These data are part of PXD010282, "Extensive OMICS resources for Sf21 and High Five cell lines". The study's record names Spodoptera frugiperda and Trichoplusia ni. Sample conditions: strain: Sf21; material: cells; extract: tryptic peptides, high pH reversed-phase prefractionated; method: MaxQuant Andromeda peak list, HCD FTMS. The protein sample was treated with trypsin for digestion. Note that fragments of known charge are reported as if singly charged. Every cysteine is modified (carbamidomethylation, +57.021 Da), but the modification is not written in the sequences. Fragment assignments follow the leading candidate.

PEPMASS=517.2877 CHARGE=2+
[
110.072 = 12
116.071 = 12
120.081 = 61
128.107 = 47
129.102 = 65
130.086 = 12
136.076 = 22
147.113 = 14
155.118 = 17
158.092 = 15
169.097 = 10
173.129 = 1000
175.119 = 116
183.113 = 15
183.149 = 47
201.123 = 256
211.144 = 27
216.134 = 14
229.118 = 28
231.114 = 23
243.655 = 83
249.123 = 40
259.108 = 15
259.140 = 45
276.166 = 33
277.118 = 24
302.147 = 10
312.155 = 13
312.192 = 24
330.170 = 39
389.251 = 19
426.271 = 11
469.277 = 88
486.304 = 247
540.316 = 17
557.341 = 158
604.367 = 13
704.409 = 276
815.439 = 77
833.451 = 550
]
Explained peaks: y1 +R at 175.119, y2 +T at 276.166, y3 +I at 389.251, y4 +P at 486.304, y4++ at 243.655, y5 +A at 557.341, y6 +F at 704.409, y7 +E at 833.451, b2 +TV at 201.123, b3 +E at 330.170, y1-NH3 at 158.092, y2-NH3 at 259.140, y4-NH3 at 469.277, y5-NH3 at 540.316, y7-H2O at 815.439, b2-H2O at 183.113, b3-H2O at 312.155, a2 at 173.129, internal AP at 169.097, internal PI-CO at 183.149, internal PI at 211.144, internal VE at 229.118, internal EF-CO at 249.123, internal EF-H2O at 259.108, internal EF at 277.118, internal PIT at 312.192, immonium F at 120.081
Leading candidate: TVEFAPITR
Confidence: confident, 99%
Lower-ranked matches: none
PTMs: none
Chemical formula: C47H76N12O14
Explained intensity: 92%
Cleavages seen: 7 of 8
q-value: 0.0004
Protein match: Inositol polyphosphate 5-phosphatase K isoform X1 (LOC118269157, A0A9R0EKN6)
Residues: 394-402
Species: Spodoptera frugiperda
Observed mass: 1032.561 Da